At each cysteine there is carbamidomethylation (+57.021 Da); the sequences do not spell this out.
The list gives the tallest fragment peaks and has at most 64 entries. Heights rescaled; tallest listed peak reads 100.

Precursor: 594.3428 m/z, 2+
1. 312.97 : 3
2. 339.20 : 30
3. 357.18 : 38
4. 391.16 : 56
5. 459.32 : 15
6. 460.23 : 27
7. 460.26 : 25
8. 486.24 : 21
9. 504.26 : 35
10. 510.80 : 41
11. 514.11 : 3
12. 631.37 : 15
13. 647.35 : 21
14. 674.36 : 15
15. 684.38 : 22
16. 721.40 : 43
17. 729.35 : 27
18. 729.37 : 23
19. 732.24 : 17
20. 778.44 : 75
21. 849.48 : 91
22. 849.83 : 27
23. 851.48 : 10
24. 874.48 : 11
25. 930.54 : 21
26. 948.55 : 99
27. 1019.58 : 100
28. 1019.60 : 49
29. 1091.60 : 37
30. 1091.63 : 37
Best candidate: PAAVAFGDIAKK, probability 0.99
Elemental formula: C55H90N14O15
Monoisotopic mass: 1186.6710 Da
Precursor error: +0.0 ppm
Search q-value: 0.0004
Protein match: Uncharacterized protein (CHLRE_01g013700v5, A8HPF4)
Position in protein: 2-13
Protein's organism: Chlamydomonas reinhardtii
Precursor neutral mass: 1186.671 Da
Order not fixed by the main ion series: P1-A2, G7-D8, I9-K12
Fragment matches:
1. 312.97 : 3 <?>
2. 339.20 : 30 <b4>
3. 357.18 : 38 <?>
4. 391.16 : 56 <int. AFGD>
5. 459.32 : 15 <y4>
6. 460.23 : 27 <?>
7. 460.26 : 25 <?>
8. 486.24 : 21 <?>
9. 504.26 : 35 <?>
10. 510.80 : 41 <?>
11. 514.11 : 3 <?>
12. 631.37 : 15 <y6>
13. 647.35 : 21 <?>
14. 674.36 : 15 <?>
15. 684.38 : 22 <?>
16. 721.40 : 43 <?>
17. 729.35 : 27 <b8>
18. 729.37 : 23 <?>
19. 732.24 : 17 <?>
20. 778.44 : 75 <y7>
21. 849.48 : 91 <y8>
22. 849.83 : 27 <?>
23. 851.48 : 10 <?>
24. 874.48 : 11 <?>
25. 930.54 : 21 <y9-H2O>
26. 948.55 : 99 <y9>
27. 1019.58 : 100 <y10>
28. 1019.60 : 49 <?>
29. 1091.60 : 37 <?>
30. 1091.63 : 37 <?>

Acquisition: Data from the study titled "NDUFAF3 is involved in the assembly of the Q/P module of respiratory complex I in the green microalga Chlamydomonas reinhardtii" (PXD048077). The sample analysed here came from Chlamydomonas reinhardtii. The study asks how mitochondrial complex I, including the ferredoxin bridge and carbonic anhydrase domain, is assembled in Chlamydomonas reinhardtii, focusing on the assembly factor NDUFAF3. Mitochondria from a strain with C-terminally 3xFLAG-tagged NDUFAF3 were used for anti-FLAG immunoprecipitations, compared with wild-type mitochondria. Protein G immunoprecipitations with or without TYKY antibodies were also run, and interacting proteins were identified by mass spectrometry. Experimental condition: material: purified mitochondria; extract: immunoprecipitation eluate. The peptides come from proteins digested with trypsin. MS used: Q Exactive.